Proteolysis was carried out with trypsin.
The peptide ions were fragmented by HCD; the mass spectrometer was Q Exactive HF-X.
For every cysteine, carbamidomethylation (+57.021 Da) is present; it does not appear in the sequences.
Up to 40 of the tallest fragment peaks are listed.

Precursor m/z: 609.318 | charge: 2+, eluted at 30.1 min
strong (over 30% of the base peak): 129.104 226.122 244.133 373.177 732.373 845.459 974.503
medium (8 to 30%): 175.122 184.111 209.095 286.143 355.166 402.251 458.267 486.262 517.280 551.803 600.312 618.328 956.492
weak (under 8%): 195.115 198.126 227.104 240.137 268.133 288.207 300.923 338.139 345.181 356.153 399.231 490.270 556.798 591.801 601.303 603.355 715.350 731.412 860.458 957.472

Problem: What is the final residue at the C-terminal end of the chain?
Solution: Arginine, i.e. R.

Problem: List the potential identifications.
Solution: DKEINTDNLR
Estimated probability: 99%
Close rivals: none

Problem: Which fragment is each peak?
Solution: 175.122 y1, 226.122 b2-H2O, 227.104 b2-NH3, 244.133 b2, 288.207 y2, 345.181 a3, 355.166 b3-H2O, 356.153 b3-NH3, 373.177 b3, 402.251 y3, 458.267 a4, 486.262 b4, 517.280 y4, 551.803 y9++, 600.312 p-H2O++, 601.303 y5-NH3, 618.328 y5, 715.350 y6-NH3, 732.373 y6, 845.459 y7, 956.492 y8-H2O, 957.472 y8-NH3, 974.503 y8
Apparently also in the isolation window: ETQEQIDTVR [z=2] - 490.270 y4, 603.355 y5, 731.412 y6, 860.458 y7